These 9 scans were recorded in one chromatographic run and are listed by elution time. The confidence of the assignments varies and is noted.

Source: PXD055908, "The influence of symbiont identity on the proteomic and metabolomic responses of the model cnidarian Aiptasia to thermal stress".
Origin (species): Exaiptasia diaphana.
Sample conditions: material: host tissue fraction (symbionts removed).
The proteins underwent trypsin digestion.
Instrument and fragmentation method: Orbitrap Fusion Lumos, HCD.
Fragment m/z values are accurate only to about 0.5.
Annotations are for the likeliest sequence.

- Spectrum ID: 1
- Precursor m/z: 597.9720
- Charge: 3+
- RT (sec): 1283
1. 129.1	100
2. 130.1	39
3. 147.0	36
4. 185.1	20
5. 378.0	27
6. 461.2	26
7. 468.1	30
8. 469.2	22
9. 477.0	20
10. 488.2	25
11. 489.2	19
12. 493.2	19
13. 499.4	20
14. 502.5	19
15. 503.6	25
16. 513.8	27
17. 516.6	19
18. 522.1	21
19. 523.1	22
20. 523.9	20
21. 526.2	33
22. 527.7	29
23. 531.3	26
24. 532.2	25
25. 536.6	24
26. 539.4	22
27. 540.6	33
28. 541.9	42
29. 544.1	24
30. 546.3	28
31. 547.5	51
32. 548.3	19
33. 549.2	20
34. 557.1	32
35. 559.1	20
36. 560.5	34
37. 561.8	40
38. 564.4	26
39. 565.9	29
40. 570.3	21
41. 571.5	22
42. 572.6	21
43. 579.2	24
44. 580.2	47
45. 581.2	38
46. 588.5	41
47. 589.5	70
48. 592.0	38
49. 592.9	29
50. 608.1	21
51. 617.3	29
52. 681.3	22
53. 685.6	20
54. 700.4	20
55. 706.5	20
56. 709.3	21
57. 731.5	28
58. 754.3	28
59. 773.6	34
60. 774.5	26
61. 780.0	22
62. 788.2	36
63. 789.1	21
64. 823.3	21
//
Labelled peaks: 147.0 is y1 +K; 546.3 is y4 +E(cam)NV; 617.3 is y5 +A; 754.3 is y6 +H; 560.5 is y9++ +DHL; 681.3 is y11++ +KL; 731.5 is y12++ +T; 526.2 is y13+++ +N; 588.5 is b10++; 773.6 is b13++ +AE(cam)N; 823.3 is b14++ +V; 129.1 is y1-H2O; 788.2 is b7 or y13++; 592.0 is p-H2O+++
Peptide matches:
1. TDNTKLDHLHAE(cam)NVK, probability 40%
2. TDNTKLDHLH(cam)AENVK, probability 25%
Measured neutral mass: 1790.894 Da

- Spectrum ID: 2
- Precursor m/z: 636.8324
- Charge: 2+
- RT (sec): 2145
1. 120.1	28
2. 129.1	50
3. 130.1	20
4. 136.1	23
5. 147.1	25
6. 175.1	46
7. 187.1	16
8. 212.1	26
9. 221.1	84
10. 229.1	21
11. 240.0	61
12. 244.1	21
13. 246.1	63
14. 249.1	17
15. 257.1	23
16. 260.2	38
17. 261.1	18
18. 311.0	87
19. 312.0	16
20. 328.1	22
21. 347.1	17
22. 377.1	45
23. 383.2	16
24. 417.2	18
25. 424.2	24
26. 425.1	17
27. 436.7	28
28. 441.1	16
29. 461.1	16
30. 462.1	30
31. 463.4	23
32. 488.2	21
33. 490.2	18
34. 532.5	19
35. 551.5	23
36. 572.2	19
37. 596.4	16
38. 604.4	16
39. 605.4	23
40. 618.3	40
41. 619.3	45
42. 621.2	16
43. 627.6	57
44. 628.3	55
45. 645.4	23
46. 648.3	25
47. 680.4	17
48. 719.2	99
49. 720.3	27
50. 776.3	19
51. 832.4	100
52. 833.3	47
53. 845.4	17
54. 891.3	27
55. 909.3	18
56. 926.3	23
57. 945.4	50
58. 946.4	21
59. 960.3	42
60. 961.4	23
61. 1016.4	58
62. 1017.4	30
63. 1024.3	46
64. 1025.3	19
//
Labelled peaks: 175.1 is y1 +R; 246.1 is y2 +A; 618.3 is y6; 719.2 is y7 +T; 832.4 is y8 +I; 945.4 is y9 +I; 1016.4 is y10 +A; 257.1 is b2 +(cam)-QA; 328.1 is b3 +A; 441.1 is b4 +I; 240.0 is b2-NH3; 311.0 is b3-NH3; 424.2 is b4-NH3; 229.1 is a2 or y2-NH3; 627.6 is p-H2O++; 720.3 is y7 13C; 833.3 is y8 13C; 946.4 is y9 13C; 1017.4 is y10 13C
Peptide matches:
1. (cam)-QAAIITAEGDAR, probability 45%
Measured neutral mass: 1271.650 Da

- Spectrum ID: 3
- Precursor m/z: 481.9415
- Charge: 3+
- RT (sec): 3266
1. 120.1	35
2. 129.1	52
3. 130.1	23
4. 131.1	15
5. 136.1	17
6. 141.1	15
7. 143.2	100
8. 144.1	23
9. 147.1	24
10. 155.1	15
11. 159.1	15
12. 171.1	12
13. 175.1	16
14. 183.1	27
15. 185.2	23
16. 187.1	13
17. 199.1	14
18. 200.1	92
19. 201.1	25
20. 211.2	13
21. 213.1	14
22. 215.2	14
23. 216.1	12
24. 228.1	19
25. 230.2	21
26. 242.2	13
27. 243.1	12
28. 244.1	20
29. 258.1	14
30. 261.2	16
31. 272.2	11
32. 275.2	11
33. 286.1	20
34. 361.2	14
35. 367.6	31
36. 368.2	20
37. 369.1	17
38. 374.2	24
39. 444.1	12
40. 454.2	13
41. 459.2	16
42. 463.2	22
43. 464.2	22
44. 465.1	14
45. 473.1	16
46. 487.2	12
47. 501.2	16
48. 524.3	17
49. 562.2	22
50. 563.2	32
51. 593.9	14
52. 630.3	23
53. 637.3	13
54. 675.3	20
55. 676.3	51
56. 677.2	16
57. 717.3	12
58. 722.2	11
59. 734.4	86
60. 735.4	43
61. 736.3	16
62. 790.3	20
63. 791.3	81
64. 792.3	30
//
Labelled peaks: 147.1 is y1 +K; 275.2 is y2 +K; 562.2 is y4 +TW; 675.3 is y5 +I; 501.2 is y8++ +KPT; 129.1 is y1-H2O
Peptide matches:
1. ASGEPKPTITWKK at M+1, probability 85%
Molecular formula: C66H107N17O19; Calculated mass: 1441.7929 Da; Measured neutral mass: 1442.803 Da (M+1 peak)

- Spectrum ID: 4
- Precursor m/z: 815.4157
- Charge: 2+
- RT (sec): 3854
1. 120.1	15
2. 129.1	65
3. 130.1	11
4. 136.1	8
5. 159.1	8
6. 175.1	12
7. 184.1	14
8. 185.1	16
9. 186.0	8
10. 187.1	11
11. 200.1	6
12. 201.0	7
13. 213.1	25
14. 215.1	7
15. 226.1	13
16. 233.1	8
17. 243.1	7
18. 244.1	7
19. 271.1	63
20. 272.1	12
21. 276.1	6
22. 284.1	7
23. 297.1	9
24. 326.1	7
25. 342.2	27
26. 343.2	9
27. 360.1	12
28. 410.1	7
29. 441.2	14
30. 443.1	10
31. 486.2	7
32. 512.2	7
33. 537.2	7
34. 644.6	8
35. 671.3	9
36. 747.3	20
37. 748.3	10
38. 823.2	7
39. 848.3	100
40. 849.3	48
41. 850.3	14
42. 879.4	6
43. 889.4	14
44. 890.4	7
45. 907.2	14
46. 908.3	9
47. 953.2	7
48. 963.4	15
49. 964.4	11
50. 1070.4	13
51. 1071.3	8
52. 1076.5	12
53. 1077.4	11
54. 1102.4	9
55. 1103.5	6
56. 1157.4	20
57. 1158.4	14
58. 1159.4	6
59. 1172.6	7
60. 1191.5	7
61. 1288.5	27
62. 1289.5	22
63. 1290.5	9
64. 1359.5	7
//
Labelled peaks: 175.1 is y1 +R; 848.3 is y7; 963.4 is y8 +D; 1076.5 is y9 +L; 1191.5 is y10 +D; 1288.5 is y11 +P; 1359.5 is y12 +A; 271.1 is b2 +(cam)-VN; 342.2 is b3 +A; 879.4 is b8; 671.3 is y12-H2O++; 537.2 is b5-NH3; 129.1 is a1; 243.1 is a2; 136.1 is Imm-Y; 849.3 is y7 13C; 964.4 is y8 13C; 1289.5 is y11 13C
Peptide matches:
1. (cam)-VNAPDLDPSNVYIR, probability 65%
Measured neutral mass: 1628.817 Da

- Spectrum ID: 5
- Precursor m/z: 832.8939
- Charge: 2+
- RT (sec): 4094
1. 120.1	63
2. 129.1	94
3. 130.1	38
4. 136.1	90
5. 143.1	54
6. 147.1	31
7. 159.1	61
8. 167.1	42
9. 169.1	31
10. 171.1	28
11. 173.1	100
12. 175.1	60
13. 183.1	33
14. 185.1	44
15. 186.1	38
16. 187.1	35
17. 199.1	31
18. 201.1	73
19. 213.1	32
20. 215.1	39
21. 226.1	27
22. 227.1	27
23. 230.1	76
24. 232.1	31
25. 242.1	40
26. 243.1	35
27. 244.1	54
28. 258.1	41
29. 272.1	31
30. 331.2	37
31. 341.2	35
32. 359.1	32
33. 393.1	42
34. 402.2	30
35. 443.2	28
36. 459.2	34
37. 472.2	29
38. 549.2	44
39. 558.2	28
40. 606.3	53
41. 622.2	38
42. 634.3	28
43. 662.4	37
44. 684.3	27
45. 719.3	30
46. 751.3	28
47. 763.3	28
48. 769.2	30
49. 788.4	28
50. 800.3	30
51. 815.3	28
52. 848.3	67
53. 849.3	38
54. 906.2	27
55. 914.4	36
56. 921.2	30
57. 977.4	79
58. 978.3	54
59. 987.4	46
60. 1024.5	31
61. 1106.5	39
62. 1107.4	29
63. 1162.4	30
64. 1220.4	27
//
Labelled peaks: 175.1 is y1 +R; 402.2 is y3 +QV; 549.2 is y4 +F; 662.4 is y5 +L; 848.3 is y6 +E(cam); 977.4 is y7 +E; 1106.5 is y8 +E; 1220.4 is y9 +N; 201.1 is b2 +SL; 183.1 is b2-H2O; 800.3 is b7-NH3; 173.1 is a2; 120.1 is Imm-F; 849.3 is y6 13C; 978.3 is y7 13C; 1107.4 is y8 13C
Peptide matches:
1. SLEDNEEE(cam)LFQVR, probability 65%
Measured neutral mass: 1663.773 Da

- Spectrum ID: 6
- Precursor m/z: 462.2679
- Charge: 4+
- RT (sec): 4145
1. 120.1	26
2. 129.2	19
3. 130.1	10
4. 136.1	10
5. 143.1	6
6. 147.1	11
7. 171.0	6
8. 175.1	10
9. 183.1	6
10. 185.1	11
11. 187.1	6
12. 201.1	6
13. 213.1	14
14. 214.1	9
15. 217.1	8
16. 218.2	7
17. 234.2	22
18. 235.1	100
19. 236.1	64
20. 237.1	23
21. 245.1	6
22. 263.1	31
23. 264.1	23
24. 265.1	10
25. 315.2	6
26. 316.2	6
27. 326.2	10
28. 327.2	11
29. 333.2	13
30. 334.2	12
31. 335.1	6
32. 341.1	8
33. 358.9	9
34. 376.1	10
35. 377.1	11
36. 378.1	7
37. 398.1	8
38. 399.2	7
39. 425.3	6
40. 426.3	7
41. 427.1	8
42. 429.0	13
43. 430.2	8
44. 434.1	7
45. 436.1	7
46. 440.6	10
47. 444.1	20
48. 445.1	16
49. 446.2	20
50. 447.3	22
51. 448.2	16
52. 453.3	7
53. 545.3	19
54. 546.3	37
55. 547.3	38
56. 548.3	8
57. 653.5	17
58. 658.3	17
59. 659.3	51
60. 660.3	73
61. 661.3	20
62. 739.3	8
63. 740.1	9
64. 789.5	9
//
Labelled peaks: 147.1 is y1 +K; 187.1 is y3++ +IL; 547.3 is y9++; 653.5 is y11++ +PD; 436.1 is y11+++; 739.3 is y13++ +GD; 171.0 is b2 +LG; 426.3 is b5 +VVG; 377.1 is b8++ +DPD; 129.2 is y1-H2O; 143.1 is a2
Peptide matches:
1. LGVVGDPDKGLLDH(cam)ILK, probability 35%
2. LGVVGDPDKGLLD(cam)HILK, probability 15%
Measured neutral mass: 1845.042 Da

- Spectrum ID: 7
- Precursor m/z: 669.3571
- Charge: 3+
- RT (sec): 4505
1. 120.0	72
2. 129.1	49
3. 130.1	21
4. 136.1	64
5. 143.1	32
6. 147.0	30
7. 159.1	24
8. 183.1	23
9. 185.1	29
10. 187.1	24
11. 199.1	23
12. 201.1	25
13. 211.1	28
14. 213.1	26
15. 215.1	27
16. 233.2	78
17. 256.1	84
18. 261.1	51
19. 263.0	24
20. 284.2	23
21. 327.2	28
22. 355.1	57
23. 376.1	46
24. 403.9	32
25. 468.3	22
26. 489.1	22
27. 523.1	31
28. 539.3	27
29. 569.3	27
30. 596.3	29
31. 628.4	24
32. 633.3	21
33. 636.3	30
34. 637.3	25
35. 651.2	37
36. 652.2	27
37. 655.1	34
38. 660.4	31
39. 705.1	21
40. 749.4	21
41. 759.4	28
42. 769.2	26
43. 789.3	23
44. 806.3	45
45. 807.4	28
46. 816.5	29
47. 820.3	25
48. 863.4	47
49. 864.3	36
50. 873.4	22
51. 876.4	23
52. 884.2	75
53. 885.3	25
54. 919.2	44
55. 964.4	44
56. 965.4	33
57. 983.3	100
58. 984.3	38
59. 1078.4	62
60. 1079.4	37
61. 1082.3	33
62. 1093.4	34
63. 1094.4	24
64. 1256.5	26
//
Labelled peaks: 147.0 is y1 +K; 284.2 is y2 +H; 355.1 is y3 +A; 468.3 is y4 +I; 596.3 is y5 +Q; 806.3 is y7 +PI; 863.4 is y8 +G; 964.4 is y9 +T; 1093.4 is y10 +E; 1256.5 is y11 +Y; 816.5 is y14++ +DM(ox)I; 873.4 is y15++ +I; 261.1 is b2 +IF; 489.1 is b4 +ID; 636.3 is b5 +M(ox); 749.4 is b6 +I; 705.1 is b12++; 769.2 is b13++ +Q; 129.1 is y1-H2O; 789.3 is y7-NH3; 233.2 is a2; 120.0 is Imm-F; 136.1 is Imm-Y; 807.4 is y7 13C; 965.4 is y9 13C; 1094.4 is y10 13C
Peptide matches:
1. IFIDM(ox)IYETGPIQIAHK at M+1, probability 99%
Molecular formula: C93H145N21O26S; Calculated mass: 2004.0390 Da; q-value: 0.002; Measured neutral mass: 2005.049 Da (M+1 peak)

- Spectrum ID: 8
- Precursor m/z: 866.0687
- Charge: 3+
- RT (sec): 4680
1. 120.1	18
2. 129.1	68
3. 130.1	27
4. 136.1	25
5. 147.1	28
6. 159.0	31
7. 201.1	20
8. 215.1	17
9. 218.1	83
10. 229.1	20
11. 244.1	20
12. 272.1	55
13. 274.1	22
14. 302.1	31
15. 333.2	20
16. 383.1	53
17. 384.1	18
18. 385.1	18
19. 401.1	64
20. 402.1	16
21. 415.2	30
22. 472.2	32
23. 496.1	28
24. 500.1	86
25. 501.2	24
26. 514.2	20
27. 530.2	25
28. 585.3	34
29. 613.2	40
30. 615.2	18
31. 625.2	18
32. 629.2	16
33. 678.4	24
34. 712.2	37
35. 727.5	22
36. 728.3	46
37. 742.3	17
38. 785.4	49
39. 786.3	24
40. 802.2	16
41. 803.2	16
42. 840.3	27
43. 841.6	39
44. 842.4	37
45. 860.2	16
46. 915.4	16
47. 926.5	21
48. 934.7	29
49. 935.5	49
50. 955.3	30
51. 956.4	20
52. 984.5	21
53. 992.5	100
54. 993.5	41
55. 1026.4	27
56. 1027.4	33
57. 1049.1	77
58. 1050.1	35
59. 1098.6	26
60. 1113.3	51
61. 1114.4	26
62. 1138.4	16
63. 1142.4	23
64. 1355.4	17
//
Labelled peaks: 147.1 is y1 +K; 218.1 is y2 +A; 333.2 is y3 +D; 496.1 is y4 +Y; 625.2 is y5 +E; 712.2 is y6 +S; 840.3 is y7 +K; 955.3 is y8 +D; 1026.4 is y9 +A; 1113.3 is y10 +S; 785.4 is y14++; 841.6 is y15++ +L; 992.5 is y17++ +DW; 1049.1 is y18++ +I; 1098.6 is y19++ +V; 272.1 is b2 +C(pyrocam)K; 401.1 is b3 +E; 500.1 is b4 +V; 613.2 is b5 +I; 1027.4 is b8 +DWL; 1142.4 is b9 +D; 742.3 is b12++ +VNQ; 129.1 is y1-H2O; 244.1 is a2; 585.3 is a5; 201.1 is b3++ or y2-NH3; 514.2 is b8++ or y9++; 678.4 is y12++ or b11++; 728.3 is b6 or y13++; 1355.4 is y12 or b11; 860.2 is p-H2O+++; 136.1 is Imm-Y; 159.0 is Imm-W; 402.1 is b3 13C; 501.2 is b4 13C; 956.4 is y8 13C; 1114.4 is y10 13C
Peptide matches:
1. C(pyrocam)KEVIDWLDVNQSADKSEYDAK, probability 75%
Measured neutral mass: 2595.184 Da

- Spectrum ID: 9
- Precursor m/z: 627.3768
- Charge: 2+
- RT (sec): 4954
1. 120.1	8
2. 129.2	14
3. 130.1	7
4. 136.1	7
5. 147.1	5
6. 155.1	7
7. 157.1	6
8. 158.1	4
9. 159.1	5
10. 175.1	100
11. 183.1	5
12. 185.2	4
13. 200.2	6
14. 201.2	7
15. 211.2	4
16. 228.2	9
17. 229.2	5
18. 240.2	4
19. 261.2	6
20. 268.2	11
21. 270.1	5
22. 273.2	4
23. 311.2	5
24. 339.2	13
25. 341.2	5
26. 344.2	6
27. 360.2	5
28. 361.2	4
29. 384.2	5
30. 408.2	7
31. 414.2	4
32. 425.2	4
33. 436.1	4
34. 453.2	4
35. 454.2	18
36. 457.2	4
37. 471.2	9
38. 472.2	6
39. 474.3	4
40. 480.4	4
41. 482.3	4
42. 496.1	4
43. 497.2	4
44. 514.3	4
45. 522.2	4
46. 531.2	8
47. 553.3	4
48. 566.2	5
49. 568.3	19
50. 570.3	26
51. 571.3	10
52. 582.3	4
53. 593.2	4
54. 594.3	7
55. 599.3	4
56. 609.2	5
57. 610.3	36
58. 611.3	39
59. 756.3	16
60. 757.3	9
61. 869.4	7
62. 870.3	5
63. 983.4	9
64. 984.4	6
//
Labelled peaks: 147.1 is y1 +K; 261.2 is y2 +N; 360.2 is y3 +V; 570.3 is y5 +PL; 756.3 is y6 +W; 869.4 is y7 +L; 983.4 is y8 +N; 157.1 is b2 +GV; 270.1 is b3 +I; 384.2 is b4 +N; 497.2 is b5 +L; 553.3 is y5-NH3; 129.2 is a2 or y1-H2O; 159.1 is Imm-W; 571.3 is y5 13C; 757.3 is y6 13C; 870.3 is y7 13C; 984.4 is y8 13C
Peptide matches:
1. GVINLWPLVNK at M+1, probability 99%
Molecular formula: C60H97N15O14; Calculated mass: 1251.7339 Da; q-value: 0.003; Measured neutral mass: 1252.739 Da (M+1 peak)